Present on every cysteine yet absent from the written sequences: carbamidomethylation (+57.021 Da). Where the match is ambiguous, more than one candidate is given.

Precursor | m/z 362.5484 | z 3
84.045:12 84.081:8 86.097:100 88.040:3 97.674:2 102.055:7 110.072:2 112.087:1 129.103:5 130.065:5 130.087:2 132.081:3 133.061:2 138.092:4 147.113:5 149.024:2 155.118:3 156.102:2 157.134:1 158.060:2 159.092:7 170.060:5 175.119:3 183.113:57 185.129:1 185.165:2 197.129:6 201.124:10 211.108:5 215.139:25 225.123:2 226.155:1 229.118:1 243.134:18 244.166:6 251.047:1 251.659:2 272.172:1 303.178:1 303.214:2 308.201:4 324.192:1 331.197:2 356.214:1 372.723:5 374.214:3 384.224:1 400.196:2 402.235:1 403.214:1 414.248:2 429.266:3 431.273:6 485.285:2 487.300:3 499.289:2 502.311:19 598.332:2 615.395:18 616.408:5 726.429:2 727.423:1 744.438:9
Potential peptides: {"EVIELAQRK": 0.99}
PTMs: none; Elemental formula: C47H84N14O15; Calculated monoisotopic mass: 1084.6241 Da; Intensity explained: 66%; Cleavages seen: 7 of 8; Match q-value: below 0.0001; Protein match: Translation initiation factor IF-2, chloroplastic (LtaPh_2211900, A0A640KHR1); Species: Leishmania tarentolae; Measured neutral mass: 1084.623 Da; Order not shown by the fragments: E1-V2
Labelled peaks:
mz,ion
86.10,immonium L/I
215.14,internal IE-CO
502.31,y4
615.40,y5
243.13,internal IE
84.05,immonium E-H2O
201.12,a2
744.44,y6
84.08,immonium K-NH3
102.06,a1
431.27,y3
129.10,y1-H2O
147.11,y1
372.72,y6++
211.11,b2-H2O
308.20,y5++
429.27,y7++
303.21,y2
251.66,y4++
130.09,y1-NH3
225.12,internal IE-H2O
414.25,y3-NH3
726.43,y6-H2O
485.29,y4-NH3
112.09,immonium R-NH3
157.13,internal LA-CO
324.19,b3-H2O
185.13,internal LA
229.12,b2

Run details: The study covers Leishmania tarentolae and Trypanosoma cruzi cruzi. Protein digestion was performed with trypsin. The instrument was Q Exactive, and the fragmentation method was HCD.